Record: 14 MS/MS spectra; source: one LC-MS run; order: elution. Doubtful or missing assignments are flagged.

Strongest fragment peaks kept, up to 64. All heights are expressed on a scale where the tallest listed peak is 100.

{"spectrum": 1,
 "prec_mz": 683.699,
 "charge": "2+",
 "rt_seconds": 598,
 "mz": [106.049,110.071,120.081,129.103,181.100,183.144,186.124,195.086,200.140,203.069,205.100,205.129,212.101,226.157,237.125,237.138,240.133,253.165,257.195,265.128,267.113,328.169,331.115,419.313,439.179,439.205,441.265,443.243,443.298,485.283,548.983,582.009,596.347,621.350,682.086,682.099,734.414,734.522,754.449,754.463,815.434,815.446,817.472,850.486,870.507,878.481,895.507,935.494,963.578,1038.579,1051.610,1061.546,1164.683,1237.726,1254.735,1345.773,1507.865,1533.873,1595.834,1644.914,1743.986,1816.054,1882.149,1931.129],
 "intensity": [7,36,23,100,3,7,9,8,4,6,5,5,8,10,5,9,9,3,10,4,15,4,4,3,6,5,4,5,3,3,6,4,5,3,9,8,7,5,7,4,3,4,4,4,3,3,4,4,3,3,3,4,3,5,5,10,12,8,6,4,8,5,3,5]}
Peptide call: unidentified

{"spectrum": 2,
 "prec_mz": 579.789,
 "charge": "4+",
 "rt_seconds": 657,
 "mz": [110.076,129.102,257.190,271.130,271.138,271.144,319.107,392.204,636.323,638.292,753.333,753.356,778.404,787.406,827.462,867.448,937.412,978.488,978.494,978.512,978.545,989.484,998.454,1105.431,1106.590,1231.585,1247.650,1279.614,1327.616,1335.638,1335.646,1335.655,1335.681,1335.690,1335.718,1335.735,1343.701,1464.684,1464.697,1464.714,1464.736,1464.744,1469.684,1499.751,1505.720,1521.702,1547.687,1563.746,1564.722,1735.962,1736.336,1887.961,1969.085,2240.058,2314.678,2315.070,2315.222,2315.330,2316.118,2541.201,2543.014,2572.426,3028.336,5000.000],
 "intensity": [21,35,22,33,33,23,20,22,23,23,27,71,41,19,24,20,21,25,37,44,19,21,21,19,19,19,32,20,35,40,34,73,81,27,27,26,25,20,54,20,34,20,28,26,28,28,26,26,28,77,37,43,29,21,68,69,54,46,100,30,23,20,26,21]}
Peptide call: DPSKPGGNVEGATQSLAEQM(ox)RK
Estimated confidence: 0.90
Other candidates: none
Fragment annotation: {"y6+": 778.404, "y8+": 978.512, "y9+": 1106.590, "y12+": 1335.681, "y13+": 1464.714, "y14+": 1563.746, "b8+": 753.356, "y1-H2O+": 129.102, "b16-NH3+": 1521.702, "b20-H2O++": 998.454, "parent+": 2316.118}

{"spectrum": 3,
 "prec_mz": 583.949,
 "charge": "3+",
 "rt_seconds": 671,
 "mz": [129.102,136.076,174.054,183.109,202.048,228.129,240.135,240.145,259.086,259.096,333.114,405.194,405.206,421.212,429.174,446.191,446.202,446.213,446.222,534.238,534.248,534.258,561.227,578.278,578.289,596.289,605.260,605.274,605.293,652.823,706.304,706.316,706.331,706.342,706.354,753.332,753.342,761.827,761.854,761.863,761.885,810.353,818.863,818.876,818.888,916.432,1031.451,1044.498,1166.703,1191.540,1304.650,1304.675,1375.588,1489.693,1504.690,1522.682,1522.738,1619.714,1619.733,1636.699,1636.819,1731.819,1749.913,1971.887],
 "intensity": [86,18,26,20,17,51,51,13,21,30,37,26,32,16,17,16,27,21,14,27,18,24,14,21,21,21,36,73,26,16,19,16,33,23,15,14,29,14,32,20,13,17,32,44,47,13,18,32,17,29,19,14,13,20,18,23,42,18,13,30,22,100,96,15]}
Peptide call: no confident match

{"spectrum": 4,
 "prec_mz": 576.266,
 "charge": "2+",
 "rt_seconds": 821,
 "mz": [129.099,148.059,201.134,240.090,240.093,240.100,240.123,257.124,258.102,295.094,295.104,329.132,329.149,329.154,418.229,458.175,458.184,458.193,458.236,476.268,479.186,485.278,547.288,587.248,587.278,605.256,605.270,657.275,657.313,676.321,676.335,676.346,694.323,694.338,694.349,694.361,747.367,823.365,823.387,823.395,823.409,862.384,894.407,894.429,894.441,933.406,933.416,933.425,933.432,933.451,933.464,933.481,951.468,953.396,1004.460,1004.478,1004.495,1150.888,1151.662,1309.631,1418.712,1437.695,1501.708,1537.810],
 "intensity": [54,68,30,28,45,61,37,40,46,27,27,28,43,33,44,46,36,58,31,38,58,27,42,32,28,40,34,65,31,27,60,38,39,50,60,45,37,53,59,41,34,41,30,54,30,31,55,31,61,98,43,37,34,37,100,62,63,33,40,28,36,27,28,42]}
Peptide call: (ac)-SQAEFEKAAE
Estimated confidence: 0.99
Other candidates: none
Fragment annotation: {"y1+": 148.059, "y4+": 418.229, "y5+": 547.288, "y6+": 694.338, "y7+": 823.387, "y8+": 894.429, "b2+": 258.102, "b3+": 329.149, "b4+": 458.184, "b5+": 605.256, "b7+": 862.384, "b8+": 933.432, "b9+": 1004.460, "y6-H2O+": 676.335, "b2-H2O+": 240.100, "b5-H2O+": 587.248}

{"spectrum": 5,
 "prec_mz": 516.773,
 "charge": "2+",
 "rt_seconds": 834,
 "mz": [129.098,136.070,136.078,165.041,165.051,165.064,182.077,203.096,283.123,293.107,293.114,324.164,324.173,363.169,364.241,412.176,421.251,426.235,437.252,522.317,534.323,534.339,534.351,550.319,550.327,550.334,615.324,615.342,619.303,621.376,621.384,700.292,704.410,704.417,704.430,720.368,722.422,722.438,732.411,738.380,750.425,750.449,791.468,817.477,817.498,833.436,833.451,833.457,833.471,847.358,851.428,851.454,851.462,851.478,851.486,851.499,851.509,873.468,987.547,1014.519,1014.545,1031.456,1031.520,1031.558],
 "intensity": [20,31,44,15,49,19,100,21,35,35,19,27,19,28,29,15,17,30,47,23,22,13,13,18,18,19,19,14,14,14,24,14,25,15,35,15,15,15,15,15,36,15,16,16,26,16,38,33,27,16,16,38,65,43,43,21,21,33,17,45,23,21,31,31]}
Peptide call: ILHGISETY
Estimated confidence: 0.95
Other candidates: none
Fragment annotation: {"y1+": 182.077, "y2+": 283.123, "y3+": 412.176, "b3+": 364.241, "b4+": 421.251, "b5+": 534.339, "b6+": 621.376, "b7+": 750.425, "b8+": 851.462, "b8++": 426.235, "b7-H2O+": 732.411, "b8-H2O+": 833.451, "immonium Y": 136.078}
Further peaks fit a co-eluting peptide: VSHLIATEY (2+, m/z 516.77): b3+ 324.164, b4+ 437.252, b5+ 550.334, b7+ 722.422

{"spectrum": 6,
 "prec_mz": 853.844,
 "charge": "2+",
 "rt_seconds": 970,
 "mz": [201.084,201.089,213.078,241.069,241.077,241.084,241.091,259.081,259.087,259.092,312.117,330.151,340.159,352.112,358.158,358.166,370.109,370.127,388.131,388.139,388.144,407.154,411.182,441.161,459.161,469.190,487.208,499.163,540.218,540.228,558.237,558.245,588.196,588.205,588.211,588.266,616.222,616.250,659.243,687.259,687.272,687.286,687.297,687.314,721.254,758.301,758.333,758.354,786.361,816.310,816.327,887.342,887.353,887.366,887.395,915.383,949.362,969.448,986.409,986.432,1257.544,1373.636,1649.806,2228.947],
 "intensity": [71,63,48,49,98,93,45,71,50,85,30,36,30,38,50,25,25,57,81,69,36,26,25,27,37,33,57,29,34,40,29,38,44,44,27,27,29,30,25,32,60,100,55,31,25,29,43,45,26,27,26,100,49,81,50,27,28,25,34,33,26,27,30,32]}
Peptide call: unassigned

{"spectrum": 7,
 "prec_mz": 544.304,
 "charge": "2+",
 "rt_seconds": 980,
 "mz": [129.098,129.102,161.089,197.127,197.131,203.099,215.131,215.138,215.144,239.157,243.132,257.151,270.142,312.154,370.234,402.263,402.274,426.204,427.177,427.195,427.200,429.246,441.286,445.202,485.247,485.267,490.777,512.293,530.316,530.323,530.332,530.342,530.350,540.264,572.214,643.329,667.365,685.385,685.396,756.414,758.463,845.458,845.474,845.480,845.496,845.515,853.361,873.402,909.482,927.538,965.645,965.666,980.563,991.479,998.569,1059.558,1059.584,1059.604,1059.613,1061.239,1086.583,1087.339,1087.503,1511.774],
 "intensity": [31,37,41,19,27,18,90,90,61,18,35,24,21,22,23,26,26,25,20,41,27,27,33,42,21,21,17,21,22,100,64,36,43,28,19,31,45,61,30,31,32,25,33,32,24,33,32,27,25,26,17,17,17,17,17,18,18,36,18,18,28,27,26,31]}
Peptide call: unknown

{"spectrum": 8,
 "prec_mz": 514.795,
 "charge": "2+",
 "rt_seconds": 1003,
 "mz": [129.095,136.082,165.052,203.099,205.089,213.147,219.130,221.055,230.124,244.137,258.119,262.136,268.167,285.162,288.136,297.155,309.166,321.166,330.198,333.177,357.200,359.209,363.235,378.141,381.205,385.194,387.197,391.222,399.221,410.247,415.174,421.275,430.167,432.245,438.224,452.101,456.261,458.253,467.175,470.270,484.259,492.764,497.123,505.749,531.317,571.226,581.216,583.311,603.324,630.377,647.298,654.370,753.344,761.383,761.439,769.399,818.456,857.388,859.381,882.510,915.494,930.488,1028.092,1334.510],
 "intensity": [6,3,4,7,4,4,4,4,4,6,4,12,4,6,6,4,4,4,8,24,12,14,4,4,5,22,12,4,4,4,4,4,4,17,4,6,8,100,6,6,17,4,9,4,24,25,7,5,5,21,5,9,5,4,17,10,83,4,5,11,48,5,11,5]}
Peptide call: IPGMVVVADK
Estimated confidence: 0.99
Other candidates: none
Fragment annotation: {"y2+": 262.136, "y3+": 333.177, "y4+": 432.245, "y5+": 531.317, "y6+": 630.377, "y7+": 761.439, "y7++": 381.205, "y8+": 818.456, "y9+": 915.494, "y9++": 458.253, "b3+": 268.167, "b4+": 399.221, "b9+": 882.510, "y2-H2O+": 244.137, "int GMV": 288.136, "int PGMV": 385.194, "int PGMVV": 484.259}

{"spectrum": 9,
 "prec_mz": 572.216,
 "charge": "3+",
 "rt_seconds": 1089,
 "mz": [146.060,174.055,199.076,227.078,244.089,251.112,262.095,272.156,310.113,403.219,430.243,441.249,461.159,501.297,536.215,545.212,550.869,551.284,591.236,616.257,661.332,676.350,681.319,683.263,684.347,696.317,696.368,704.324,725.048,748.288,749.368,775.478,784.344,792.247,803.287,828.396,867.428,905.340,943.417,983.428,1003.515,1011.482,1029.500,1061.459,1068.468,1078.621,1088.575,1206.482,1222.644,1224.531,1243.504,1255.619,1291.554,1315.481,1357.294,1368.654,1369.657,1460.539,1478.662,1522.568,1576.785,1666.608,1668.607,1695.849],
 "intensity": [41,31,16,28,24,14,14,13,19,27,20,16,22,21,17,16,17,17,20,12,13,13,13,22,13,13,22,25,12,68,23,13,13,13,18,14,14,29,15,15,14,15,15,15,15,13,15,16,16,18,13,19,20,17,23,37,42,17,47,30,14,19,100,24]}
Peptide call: unknown

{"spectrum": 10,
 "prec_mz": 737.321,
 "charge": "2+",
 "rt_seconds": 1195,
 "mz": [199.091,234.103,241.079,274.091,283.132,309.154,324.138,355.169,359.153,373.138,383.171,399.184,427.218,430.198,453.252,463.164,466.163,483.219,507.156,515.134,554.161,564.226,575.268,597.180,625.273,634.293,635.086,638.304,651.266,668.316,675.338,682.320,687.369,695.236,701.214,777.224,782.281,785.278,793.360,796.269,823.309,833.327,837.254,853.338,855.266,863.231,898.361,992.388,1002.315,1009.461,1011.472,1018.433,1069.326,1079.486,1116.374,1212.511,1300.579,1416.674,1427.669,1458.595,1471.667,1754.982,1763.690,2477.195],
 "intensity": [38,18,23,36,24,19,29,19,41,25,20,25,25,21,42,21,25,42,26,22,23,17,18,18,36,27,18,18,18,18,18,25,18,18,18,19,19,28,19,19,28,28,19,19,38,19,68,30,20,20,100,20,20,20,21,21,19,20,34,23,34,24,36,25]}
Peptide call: unidentified

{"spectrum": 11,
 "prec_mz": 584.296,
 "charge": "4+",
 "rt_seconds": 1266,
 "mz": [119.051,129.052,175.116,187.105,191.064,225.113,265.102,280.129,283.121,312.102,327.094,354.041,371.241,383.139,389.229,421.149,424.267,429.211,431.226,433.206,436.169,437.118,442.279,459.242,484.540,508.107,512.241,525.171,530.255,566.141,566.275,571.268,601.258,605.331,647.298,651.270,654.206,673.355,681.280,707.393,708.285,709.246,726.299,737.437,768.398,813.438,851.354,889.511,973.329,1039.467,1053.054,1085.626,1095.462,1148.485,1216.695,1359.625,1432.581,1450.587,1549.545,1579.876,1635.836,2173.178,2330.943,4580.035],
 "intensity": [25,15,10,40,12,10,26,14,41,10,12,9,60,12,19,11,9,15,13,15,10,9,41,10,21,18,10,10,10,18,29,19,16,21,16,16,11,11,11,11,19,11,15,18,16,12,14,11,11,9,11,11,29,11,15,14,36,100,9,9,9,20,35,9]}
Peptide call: unknown

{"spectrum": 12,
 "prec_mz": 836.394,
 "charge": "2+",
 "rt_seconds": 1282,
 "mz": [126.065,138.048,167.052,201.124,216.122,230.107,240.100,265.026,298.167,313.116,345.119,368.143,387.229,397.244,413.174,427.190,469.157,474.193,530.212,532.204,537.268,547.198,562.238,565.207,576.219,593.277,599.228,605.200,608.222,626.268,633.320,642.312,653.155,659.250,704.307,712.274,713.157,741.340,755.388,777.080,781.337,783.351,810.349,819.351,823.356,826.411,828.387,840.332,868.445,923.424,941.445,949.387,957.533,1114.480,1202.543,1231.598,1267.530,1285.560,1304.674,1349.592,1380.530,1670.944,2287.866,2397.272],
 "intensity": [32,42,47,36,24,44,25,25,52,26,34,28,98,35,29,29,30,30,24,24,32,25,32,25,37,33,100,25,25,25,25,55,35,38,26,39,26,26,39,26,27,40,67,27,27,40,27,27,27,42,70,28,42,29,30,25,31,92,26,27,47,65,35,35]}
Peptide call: not identified

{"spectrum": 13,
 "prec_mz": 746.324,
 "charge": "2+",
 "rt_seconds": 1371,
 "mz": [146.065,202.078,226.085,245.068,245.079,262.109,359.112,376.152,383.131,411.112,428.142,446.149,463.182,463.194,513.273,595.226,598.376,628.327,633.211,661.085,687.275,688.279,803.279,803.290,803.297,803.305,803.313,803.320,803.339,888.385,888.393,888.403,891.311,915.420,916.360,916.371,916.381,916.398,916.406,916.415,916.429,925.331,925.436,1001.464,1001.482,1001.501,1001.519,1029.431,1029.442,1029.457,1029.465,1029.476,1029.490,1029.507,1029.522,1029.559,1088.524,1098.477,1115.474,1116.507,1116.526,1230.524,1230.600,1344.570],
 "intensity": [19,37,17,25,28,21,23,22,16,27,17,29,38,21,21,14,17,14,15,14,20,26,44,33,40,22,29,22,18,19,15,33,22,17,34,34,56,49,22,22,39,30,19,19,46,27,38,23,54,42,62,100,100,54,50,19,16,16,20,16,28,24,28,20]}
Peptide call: DSNQENDLLWEE
Estimated confidence: 0.80
Other candidates: something else (prob. 0.20)
Fragment annotation: {"y3+": 463.182, "b7+": 803.279, "b8+": 916.360, "b9+": 1029.442, "b11+": 1344.570, "y8-H2O+": 1029.457, "b4-NH3+": 428.142, "a9+": 1001.464}

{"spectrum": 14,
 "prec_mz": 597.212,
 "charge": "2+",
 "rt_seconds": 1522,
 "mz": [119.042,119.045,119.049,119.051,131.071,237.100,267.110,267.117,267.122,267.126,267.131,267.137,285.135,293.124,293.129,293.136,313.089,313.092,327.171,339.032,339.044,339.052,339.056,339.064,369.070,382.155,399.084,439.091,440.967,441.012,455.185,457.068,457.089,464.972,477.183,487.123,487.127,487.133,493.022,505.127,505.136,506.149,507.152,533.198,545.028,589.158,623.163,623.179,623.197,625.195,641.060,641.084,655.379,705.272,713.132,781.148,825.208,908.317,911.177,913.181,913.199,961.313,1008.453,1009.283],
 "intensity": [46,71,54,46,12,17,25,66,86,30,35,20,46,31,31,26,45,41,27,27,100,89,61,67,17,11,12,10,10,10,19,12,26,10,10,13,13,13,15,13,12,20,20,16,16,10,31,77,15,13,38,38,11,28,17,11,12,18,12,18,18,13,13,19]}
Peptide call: no confident match

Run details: Sample: Homo sapiens. HLA-DQ-bound peptides were purified with an HLA-DQ-specific antibody from 16 HLA-homozygous B lymphoblastoid cell lines covering 14 frequent HLA-DQ molecules. The data were used to train and evaluate a peptide presentation predictor and to test whether trans-only HLA-DQ alpha/beta variants contribute to the HLA-DQ immunopeptidome. Each cell line's eluate was fractionated by reversed-phase HPLC, and each fraction was run separately. The sample: run type: fraction series; strain: IHW09031; material: HLA-homozygous B lymphoblastoid cells; medium: RPMI with 15% fetal bovine serum and sodium pyruvate; extract: HLA-DQ-bound peptides (SPVL3 antibody affinity eluate); fraction: RP-HPLC fraction 19. Take into account that no protease digestion was applied to these peptides. The experiment used TripleTOF 5600 as its mass spectrometer.